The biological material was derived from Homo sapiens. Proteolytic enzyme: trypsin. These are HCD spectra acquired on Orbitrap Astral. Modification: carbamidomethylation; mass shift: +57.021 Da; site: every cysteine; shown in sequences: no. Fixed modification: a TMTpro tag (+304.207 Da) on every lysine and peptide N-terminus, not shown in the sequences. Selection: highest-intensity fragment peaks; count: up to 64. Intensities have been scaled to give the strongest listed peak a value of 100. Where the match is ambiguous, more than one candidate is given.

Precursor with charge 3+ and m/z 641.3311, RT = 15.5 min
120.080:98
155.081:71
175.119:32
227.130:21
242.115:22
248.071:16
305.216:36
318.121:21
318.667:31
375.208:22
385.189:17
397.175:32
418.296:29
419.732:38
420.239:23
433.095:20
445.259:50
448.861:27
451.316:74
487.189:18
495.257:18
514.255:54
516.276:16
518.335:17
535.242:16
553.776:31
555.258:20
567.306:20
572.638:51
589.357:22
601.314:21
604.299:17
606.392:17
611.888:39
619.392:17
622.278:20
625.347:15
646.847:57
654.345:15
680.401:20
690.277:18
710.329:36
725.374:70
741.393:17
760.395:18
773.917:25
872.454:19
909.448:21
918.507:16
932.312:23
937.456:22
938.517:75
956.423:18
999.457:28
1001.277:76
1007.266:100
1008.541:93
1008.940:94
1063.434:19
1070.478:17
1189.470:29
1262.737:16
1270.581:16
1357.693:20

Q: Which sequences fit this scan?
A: DFSAFINLVEFCR
Probability: 99%

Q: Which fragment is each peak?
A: 120.08 is immonium F; 175.12 is y1; 305.22 is cleaved tag; 318.12 is y2-NH3; 420.24 is b1; 567.31 is b2; 654.35 is b3; 710.33 is y5; 725.37 is b4; 872.45 is b5; 937.46 is y7

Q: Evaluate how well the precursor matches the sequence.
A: The computed m/z is 641.3316; the error is therefore -0.7 ppm.